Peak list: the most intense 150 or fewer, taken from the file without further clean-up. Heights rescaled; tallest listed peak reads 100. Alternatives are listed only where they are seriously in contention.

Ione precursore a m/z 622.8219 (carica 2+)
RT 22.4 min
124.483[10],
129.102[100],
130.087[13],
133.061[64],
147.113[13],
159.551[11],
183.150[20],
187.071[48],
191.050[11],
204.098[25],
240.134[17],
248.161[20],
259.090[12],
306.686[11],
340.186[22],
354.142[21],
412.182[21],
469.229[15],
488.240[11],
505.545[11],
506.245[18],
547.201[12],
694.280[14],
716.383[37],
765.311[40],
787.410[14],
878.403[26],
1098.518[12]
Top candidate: KEEAAPIEETK 99%
PTMs: none | Chemical formula: C53H89N13O21 | Calculated mass: 1243.6296 Da | Precursor mass error: -0.3 ppm | Backbone bonds with an ion: 5 of 10 | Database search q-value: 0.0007 | Protein match: PH domain-containing protein (ALT_5690, A0AAN4PKD5) | Neutral mass: 1243.629 Da | Order not fixed by the main ion series: K1-A4, P6-I7
Peaks accounted for: [(129.10, "y1-H2O"), (130.09, "y1-NH3"), (147.11, "y1"), (240.13, "b2-H2O"), (248.16, "y2"), (340.19, "internal PIE"), (469.23, "internal PIEE"), (488.24, "y4-H2O"), (506.25, "y4"), (716.38, "y6"), (787.41, "y7"), (1098.52, "b10")]

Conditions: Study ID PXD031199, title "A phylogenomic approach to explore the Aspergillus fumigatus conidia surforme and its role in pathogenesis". Experimental condition: material: conidial surface peptides (trypsin shaving); medium: potato dextrose agar. Peptides were produced with trypsin as the protease. For these measurements the instrument was Q Exactive HF.